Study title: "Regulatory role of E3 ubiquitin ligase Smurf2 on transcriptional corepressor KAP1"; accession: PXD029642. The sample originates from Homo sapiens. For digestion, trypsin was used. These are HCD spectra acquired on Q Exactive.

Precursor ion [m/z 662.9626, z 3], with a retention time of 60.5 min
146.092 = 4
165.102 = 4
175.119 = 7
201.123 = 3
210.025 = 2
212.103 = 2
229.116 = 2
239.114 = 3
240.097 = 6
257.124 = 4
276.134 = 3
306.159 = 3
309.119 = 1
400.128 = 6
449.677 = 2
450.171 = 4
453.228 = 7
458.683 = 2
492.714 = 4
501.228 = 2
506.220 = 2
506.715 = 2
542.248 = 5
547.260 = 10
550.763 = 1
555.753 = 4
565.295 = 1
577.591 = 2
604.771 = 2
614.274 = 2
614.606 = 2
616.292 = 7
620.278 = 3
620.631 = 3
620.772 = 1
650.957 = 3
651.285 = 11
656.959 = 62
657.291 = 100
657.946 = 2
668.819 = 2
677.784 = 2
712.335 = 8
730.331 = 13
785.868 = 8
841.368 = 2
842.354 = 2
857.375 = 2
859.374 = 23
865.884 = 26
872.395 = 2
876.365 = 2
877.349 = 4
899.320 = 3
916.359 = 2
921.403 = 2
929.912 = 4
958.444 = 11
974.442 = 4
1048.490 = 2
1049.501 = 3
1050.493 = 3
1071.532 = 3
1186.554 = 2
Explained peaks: 175.12 [y1 +R] | 306.16 [y2 +M] | 453.23 [y3 +F] | 616.29 [y4 +Y] | 730.33 [y5 +N] | 859.37 [y6 +E] | 958.44 [y7 +V] | 1071.53 [y8 +I] | 604.77 [y9++ +D(+21.98)] | 668.82 [y10++ +K] | 712.34 [y11++ +S] | 785.87 [y12++ +F] | 865.88 [y13++ +C(+57.02)] | 577.59 [y13+++] | 929.91 [y14++ +Q] | 257.12 [b2 +QQ] | 916.36 [b7] | 458.68 [b7++] | 841.37 [b13++] | 842.35 [y6-NH3] | 857.38 [y13-NH3++] | 921.40 [y14-NH3++] | 239.11 [b2-H2O] | 240.10 [b2-NH3] | 400.13 [b3-NH3] | 449.68 [b7-H2O++] | 450.17 [b7-NH3++] | 506.22 [b8-H2O++] | 506.72 [b8-NH3++] | 555.75 [b9-H2O++] | 620.28 [b10-H2O++] | 620.77 [b10-NH3++] | 677.78 [b11-NH3++] | 656.96 [precursor-H2O+++] | 657.29 [precursor-NH3+++] | 201.12 [internal VE-CO] | 229.12 [internal VE]
Ranked matches:
1) QQC(+57.02)FSKDIVENYFMR + a sodium ion in place of a proton (+21.982 Da) (site open) (90%)
Organism: Homo sapiens
Measured neutral mass: 1985.866 Da